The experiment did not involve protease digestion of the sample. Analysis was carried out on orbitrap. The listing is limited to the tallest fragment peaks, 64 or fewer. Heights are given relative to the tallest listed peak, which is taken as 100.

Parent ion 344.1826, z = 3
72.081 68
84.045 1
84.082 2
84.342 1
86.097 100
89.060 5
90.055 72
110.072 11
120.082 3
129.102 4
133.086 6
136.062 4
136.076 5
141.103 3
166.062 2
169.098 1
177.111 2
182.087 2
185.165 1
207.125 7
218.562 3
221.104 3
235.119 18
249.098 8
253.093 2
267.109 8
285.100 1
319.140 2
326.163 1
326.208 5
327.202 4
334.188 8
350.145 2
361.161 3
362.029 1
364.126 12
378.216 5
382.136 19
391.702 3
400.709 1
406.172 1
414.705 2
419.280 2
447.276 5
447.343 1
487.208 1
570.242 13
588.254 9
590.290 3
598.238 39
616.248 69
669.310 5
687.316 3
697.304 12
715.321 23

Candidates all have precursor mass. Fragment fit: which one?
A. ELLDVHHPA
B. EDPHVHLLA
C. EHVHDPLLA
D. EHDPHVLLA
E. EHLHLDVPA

EHDPHVLLA, choice D. Matched ions (b and y): 1 for A, 3 for B, 4 for C, 6 for D and 2 for E.

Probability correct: 99%
Fragment assignments:
  72.081 imm V
  84.045 imm E-H2O
  86.097 imm L/I
  90.055 y1
  110.072 imm H
  207.125 internal PH-CO
  235.119 internal PH
  249.098 b2-H2O
  253.093 internal HD
  267.109 b2
  334.188 internal PHV
  350.145 internal HDP
  364.126 b3-H2O
  382.136 b3
  414.705 b7++
  447.276 internal PHVL
  487.208 internal HDPH
  588.254 a5
  598.238 b5-H2O
  616.248 b5
  697.304 b6-H2O
  715.321 b6